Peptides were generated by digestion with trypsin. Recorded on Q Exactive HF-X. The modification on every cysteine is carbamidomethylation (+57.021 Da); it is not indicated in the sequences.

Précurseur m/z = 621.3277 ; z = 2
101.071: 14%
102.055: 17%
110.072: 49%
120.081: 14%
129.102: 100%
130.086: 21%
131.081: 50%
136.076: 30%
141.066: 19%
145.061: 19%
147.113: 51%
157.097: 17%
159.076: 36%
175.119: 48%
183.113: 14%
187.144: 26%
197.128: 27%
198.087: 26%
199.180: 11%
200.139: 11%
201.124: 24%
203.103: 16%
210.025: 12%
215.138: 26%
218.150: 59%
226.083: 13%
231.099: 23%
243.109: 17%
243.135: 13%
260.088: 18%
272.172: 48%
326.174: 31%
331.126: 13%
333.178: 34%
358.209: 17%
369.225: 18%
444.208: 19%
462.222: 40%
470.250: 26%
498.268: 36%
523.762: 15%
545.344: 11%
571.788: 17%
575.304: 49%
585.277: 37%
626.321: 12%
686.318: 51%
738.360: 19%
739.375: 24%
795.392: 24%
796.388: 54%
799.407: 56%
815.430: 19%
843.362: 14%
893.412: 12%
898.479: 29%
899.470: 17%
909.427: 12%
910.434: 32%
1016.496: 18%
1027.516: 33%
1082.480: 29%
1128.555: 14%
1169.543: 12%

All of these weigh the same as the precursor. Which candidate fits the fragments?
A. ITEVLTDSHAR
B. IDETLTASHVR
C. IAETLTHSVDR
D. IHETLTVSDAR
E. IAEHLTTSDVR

Result: A, ITEVLTDSHAR. Matching b and y ions: 9 for A, 2 for B, 2 for C, 2 for D and 3 for E.

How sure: 99%
Peak labels: imm E at 102.055; imm H at 110.072; y1 at 175.119; a2 at 187.144; b2-H2O at 197.128; b2 at 215.138; b3-H2O at 326.174; y4 at 470.250; y5 at 585.277; y6 at 686.318; y7 at 799.407; y8 at 898.479; y9 at 1027.516; y10 at 1128.555